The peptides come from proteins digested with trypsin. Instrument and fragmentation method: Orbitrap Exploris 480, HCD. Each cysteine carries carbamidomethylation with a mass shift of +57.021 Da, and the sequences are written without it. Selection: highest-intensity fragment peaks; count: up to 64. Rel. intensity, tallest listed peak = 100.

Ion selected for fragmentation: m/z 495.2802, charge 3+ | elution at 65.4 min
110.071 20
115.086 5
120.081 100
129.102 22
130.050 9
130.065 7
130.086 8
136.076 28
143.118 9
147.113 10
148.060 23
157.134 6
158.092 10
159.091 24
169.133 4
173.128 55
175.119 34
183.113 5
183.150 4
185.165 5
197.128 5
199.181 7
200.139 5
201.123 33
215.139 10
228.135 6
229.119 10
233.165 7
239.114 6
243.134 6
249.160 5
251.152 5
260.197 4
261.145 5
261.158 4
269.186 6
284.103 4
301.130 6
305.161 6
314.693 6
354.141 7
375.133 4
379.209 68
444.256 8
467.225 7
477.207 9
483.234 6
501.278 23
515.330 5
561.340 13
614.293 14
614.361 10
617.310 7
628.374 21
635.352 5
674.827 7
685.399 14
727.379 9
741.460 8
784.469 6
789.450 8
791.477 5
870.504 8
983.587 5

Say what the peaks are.
| m/z | ion |
|---|---|
| 173.128 | a2 |
| 175.119 | y1 |
| 201.123 | b2 |
| 159.091 | imm. W |
| 628.374 | y5 |
| 158.092 | y1-NH3 |
| 741.460 | y6 |
| 870.504 | y7 |
| 483.234 | b4-H2O |
| 314.693 | y5²⁺ |
| 983.587 | y8 |
| 183.113 | b2-H2O |

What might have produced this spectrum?
SLWNLELPVEKR (prob. 0.99)

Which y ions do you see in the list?
y1, y5, y6, y7 and y8.

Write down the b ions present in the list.
b2.

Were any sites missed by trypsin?
Missed cleavage count: 1; located after K11.

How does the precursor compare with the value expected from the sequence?
Calc. m/z 495.2804, error -0.5 ppm.